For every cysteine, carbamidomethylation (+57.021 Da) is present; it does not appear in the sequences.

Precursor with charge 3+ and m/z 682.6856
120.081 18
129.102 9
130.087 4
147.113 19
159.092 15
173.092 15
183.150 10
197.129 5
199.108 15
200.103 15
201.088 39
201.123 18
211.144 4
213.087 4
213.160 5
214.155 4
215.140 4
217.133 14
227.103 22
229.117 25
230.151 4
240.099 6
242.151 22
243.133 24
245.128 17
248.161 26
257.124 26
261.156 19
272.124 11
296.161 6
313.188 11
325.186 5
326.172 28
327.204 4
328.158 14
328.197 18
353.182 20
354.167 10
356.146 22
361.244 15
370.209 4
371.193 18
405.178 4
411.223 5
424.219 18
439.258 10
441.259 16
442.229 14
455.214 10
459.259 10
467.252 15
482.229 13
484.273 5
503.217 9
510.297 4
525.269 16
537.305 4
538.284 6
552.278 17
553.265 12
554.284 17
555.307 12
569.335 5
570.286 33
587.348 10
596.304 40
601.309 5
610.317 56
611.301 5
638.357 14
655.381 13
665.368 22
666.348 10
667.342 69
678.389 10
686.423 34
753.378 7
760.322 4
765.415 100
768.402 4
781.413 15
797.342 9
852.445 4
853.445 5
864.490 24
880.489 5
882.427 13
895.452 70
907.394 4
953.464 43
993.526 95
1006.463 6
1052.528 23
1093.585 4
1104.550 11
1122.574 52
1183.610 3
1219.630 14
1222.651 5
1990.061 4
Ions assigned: 147.113: y1 | 248.161: y2 | 411.223: y3 | 525.269: y4 | 596.304: y5 | 667.342: y6 | 895.452: y8 | 1093.585: y10 | 201.088: b2 | 272.124: b3 | 882.427: b9 | 953.464: b10 | 1052.528: b11 | 129.102: y1-H2O | 130.087: y1-NH3 | 230.151: y2-H2O | 173.092: a2 | 242.151: internal VAA | 257.124: internal AAN | 326.172: internal PLD | 327.204: internal GAVV | 371.193: internal EVAA | 439.258: internal PLDL | 554.284: internal PLDLN(deam) | 611.301: internal PLDLN(deam)G
Proposed sequence: AEAPLDLN(deam)GAVVEVAANYTK
Confidence: probable, 90%
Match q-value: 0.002
Species: Trichoplusia ni

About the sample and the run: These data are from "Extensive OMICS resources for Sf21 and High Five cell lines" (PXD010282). Organisms in this study: Spodoptera frugiperda and Trichoplusia ni. Experimental condition: strain: High Five; material: cells; extract: tryptic peptides, high pH reversed-phase prefractionated; method: MaxQuant Andromeda peak list, HCD FTMS. Digestion was done with trypsin. The software merged each recognised isotope cluster into one peak at charge 1.